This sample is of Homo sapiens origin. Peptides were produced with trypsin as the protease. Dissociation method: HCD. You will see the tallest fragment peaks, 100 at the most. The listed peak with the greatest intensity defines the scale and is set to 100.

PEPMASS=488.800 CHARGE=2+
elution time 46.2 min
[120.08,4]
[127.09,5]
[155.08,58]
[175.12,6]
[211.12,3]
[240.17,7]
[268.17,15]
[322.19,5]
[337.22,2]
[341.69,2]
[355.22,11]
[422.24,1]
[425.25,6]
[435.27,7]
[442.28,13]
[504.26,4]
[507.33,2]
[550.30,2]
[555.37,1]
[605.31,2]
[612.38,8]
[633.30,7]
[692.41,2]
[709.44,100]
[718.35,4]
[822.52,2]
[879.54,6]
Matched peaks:
y1 175.12
y4 442.28
y5 555.37
y6 612.38
y7 709.44
y7 2+ 355.22
y8 822.52
y9 879.54
b2 155.08
b3 268.17
b5 422.24
y4-NH3 425.25
y7-NH3 692.41
a2 127.09
a3 240.17
Rank 1: PGIPGLPGLR - 0.99
Theoretical neutral mass: 975.5866 Da; Share of listed intensity explained: 85%; Cleavages seen: 7 of 9; Organism: Homo sapiens; Residues whose order the peaks leave open: P7-L9